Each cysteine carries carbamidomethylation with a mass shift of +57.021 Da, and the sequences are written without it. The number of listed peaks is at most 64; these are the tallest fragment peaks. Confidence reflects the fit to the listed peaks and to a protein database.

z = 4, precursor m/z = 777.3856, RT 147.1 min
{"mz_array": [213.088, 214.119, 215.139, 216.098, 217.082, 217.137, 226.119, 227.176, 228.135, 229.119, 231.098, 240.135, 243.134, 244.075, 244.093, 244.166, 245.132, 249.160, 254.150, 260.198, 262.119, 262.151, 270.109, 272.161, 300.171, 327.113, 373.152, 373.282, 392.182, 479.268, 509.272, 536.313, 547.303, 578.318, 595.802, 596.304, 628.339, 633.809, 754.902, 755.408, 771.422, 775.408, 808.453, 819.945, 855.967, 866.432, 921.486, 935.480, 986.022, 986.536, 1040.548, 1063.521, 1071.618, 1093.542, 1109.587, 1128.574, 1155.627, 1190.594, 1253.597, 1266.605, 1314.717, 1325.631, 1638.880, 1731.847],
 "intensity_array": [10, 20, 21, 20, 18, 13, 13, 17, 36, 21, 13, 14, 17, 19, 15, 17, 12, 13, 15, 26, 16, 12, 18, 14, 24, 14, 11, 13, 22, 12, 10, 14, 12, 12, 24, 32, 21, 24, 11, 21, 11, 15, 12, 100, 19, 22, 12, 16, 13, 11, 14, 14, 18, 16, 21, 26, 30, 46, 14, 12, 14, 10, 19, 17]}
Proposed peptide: YGIDATNVGDEGGFAPNIQDNREGLELLK as its M+1 isotope
Reliability: very likely
Lower-ranked matches: YGIDATN[Deamidated]VGDEGGFAPNIQDNREGLELLK (long shot)
Modified residues: none
Chemical formula: C134H209N37O48
Theoretical neutral mass: 3104.5051 Da
Neutral mass: 3105.513 Da (M+1 peak)
Residues whose order the peaks leave open: Y1-E11, G12-A15, N17-D20, N21-E26, L28-K29
Annotated peaks, assuming the first:
y2+: 260.198
y3+: 373.282
y9++: 536.313
y13++: 771.422
y14++: 819.945
y18++: 986.022
y9+: 1071.618
y14+: 1638.880

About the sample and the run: Cleaved with trypsin. Instrument: Q Exactive (fragmentation by HCD).